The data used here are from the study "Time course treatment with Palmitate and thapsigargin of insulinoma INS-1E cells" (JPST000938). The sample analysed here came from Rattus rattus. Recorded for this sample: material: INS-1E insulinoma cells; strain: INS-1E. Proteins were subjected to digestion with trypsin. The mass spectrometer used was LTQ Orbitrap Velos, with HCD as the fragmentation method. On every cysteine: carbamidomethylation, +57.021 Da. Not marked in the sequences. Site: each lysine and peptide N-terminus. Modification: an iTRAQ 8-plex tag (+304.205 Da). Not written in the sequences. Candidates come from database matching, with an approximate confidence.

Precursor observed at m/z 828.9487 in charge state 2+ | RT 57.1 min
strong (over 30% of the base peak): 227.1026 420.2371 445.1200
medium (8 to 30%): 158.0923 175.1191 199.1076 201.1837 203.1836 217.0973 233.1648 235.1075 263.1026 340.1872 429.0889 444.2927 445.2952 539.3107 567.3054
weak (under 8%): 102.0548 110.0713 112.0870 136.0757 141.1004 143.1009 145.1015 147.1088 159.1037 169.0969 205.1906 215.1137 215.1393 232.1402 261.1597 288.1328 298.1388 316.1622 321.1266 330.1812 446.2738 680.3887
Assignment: DFLFSAPELTGR, probability 99%
PTMs: only the fixed ones; Theoretical neutral mass: 1655.8826 Da; Share of listed intensity explained: 31%; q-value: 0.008; Protein match: Transforming, acidic coiled-coil containing protein 3 (Tacc3, A0A8I5Y652); Position in protein: 21-32; Residues the ladder does not order: F4-E8, L9-T10
What each peak is: 420.2371 (b1), 175.1191 (y1), 158.0923 (y1-NH3), 567.3054 (b2), 539.3107 (a2), 340.1872 (internal PEL), 112.0870 (immonium R-NH3), 215.1137 (y2-NH3), 680.3887 (b3), 446.2738 (y4), 298.1388 (internal APE), 316.1622 (y3-NH3), 232.1402 (y2), 102.0548 (immonium E)